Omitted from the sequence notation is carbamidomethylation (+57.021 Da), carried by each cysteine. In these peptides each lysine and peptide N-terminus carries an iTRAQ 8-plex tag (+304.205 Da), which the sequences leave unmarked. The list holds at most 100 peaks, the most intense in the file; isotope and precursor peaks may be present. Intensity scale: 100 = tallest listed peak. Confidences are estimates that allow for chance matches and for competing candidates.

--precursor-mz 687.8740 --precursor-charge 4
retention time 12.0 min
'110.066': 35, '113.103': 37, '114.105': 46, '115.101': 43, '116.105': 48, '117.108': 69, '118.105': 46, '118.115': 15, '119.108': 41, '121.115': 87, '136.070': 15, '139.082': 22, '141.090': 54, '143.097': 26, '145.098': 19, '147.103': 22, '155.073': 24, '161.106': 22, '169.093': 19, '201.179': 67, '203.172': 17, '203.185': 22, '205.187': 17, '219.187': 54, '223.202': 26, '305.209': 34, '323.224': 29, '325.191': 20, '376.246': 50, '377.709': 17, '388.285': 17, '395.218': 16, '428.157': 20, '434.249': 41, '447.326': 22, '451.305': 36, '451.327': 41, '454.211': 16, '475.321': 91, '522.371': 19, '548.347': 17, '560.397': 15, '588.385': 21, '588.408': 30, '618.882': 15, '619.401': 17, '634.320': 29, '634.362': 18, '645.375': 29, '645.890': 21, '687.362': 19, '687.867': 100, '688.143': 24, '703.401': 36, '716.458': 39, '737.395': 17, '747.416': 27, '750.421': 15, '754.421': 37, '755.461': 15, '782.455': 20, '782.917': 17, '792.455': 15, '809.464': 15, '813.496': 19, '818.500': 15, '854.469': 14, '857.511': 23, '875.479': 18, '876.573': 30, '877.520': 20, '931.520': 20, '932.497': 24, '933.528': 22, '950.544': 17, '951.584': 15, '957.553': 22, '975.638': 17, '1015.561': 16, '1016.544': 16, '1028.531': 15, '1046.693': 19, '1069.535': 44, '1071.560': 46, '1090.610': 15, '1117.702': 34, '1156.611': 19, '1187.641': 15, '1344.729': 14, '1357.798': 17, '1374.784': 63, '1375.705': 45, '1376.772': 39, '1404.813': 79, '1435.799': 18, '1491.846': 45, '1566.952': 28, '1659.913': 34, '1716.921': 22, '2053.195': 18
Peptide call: AVLDDGGTGPASNGDAAVATRPK (prob. 0.99)
Error: +0.2 ppm
Explained intensity: 30%
Bond coverage: 11 of 22
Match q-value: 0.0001
Residues whose order the peaks leave open: D4-G6, T8-P10, A11-N13, G14-D15, A19-P22
Peak annotations: y1 451.327, y5 876.573, y6 975.638, y8 1117.702, y10 2+ 645.375, b1 376.246, b2 475.321, b3 588.408, b6 875.479, b7 932.497, b10 1187.641, y12-NH3 2+ 737.395, a2 447.326, a3 560.397, tag reporter 113.103, tag reporter 114.105, tag reporter 115.101, tag reporter 116.105, tag reporter 117.108, tag reporter 118.105, tag reporter 118.115, tag reporter 119.108, tag reporter 121.115

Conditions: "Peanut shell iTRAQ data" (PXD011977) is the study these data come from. Species of origin: Arachis hypogaea. Sample details: run type: fraction series; material: shell; extract: high-pH reversed-phase peptide fraction; itraq channels: mixed treatment conditions. Protein cleavage by trypsin. Spectrometer: TripleTOF 5600.